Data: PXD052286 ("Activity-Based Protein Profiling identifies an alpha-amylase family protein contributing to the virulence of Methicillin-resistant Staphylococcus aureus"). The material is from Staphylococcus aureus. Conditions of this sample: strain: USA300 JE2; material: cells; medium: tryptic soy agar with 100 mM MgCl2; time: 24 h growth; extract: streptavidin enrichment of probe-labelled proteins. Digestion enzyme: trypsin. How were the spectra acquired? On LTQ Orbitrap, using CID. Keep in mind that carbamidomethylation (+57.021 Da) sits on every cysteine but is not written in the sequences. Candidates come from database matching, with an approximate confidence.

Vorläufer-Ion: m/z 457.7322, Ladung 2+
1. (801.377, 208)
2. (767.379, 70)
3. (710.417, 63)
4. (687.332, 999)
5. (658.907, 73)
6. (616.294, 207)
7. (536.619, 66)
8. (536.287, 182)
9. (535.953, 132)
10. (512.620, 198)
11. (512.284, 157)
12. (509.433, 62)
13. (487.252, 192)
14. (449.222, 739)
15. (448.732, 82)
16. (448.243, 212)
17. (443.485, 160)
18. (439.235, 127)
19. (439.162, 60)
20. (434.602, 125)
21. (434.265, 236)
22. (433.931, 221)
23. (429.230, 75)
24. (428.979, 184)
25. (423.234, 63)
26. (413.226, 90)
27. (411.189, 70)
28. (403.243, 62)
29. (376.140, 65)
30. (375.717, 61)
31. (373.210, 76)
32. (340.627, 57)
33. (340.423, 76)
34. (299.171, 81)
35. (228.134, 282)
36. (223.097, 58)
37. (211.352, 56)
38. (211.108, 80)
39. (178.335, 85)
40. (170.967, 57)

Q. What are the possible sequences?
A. INAENPEK [99%]

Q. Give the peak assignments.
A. 211.108: b(2)-NH3, 228.134: b(2), 299.171: b(3), 373.210: y(3), 411.189: b(4)-NH3, 448.732: precursor-H2O(2+), 449.222: precursor-NH3(2+), 487.252: y(4), 616.294: y(5), 687.332: y(6), 801.377: y(7)

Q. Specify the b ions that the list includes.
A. b2 and b3.

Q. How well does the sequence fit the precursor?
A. The deviation from the calculated m/z of 457.7325 is -0.7 ppm.

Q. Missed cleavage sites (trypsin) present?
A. Missed sites: 0.